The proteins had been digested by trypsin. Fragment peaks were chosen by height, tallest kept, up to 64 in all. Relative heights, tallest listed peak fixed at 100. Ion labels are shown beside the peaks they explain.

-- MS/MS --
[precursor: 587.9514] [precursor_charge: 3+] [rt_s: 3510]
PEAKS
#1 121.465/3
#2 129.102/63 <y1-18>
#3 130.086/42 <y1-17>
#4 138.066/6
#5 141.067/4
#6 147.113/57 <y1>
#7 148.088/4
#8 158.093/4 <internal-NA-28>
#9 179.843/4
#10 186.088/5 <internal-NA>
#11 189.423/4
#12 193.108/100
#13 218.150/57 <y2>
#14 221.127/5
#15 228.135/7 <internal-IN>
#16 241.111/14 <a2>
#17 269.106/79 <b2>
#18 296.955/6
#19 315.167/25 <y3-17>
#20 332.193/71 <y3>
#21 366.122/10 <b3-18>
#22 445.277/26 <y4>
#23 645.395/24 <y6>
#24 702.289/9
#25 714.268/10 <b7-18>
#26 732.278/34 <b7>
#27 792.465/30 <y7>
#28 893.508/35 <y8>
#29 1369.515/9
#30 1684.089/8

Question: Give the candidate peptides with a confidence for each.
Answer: HMDGFGSHTFSLINAK
How sure: 99%

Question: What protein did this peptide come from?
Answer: Catalase (katA, P77872, Helicobacter pylori), residues 192 to 207.

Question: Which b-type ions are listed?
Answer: b2 and b7.

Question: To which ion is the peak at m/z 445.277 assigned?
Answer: The peak at m/z 445.277 belongs to y4, i.e. the last 4 residues (INAK), charge 1+.

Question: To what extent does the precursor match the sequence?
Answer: Computed m/z 587.9508, giving +1.1 ppm error.